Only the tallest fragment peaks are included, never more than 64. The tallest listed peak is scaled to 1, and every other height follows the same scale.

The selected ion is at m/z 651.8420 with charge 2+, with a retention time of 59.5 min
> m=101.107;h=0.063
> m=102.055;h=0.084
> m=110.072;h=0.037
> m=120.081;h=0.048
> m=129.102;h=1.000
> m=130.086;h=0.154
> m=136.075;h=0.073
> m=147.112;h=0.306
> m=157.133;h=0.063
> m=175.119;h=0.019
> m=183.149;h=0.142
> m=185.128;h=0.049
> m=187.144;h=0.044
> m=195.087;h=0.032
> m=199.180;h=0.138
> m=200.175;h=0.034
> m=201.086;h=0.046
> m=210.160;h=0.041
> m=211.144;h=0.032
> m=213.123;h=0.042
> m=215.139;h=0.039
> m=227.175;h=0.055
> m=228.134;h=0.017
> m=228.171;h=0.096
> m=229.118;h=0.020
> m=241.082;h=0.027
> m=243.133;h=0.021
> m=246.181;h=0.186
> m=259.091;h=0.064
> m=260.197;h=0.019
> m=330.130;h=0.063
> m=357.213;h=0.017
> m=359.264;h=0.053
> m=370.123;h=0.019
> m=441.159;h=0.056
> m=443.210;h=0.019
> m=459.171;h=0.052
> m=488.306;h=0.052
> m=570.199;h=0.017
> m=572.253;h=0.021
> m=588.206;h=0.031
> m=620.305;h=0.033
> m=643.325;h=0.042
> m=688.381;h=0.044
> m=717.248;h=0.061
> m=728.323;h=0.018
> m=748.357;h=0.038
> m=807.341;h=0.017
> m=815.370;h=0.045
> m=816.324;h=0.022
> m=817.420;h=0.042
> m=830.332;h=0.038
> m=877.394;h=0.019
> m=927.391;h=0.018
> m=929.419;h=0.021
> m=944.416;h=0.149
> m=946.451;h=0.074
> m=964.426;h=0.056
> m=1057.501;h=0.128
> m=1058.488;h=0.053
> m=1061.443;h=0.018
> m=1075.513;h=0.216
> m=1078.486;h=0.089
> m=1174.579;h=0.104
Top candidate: KVEEEAEEIVK
Est. probability: 0.99
Chemical formula: C56H95N13O22
Mass error: -1.5 ppm
Protein match: Synechocystis YCF37 (LOC100788441, I1LHJ5)
Protein positions: 80-90
Organism: Glycine max
Observed mass: 1301.669 Da
Peak labels: a1 = 101.107; immonium E = 102.055; y1-H2O = 129.102; y1-NH3 = 130.086; y1 = 147.112; a2 = 200.175; b2-H2O = 210.160; b2-NH3 = 211.144; b2 = 228.171; y2 = 246.181; internal EEA = 330.130; b3 = 357.213; y3 = 359.264; internal AEEI = 443.210; internal EEEA = 459.171; y4 = 488.306; parent-NH3++ = 643.325; y6 = 688.381; b7 = 815.370; y7 = 817.420; b8-NH3 = 927.391; b8 = 944.416; b9 = 1057.501; y9-NH3 = 1058.488; y9 = 1075.513; y10 = 1174.579

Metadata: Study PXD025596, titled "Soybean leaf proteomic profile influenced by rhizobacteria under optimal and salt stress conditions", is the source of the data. Source species: Glycine max. Sample details: material: leaf; setting: growth chamber, vermiculite; time: 28 days after planting. The protein sample was treated with trypsin for digestion. Recorded on Q Exactive HF.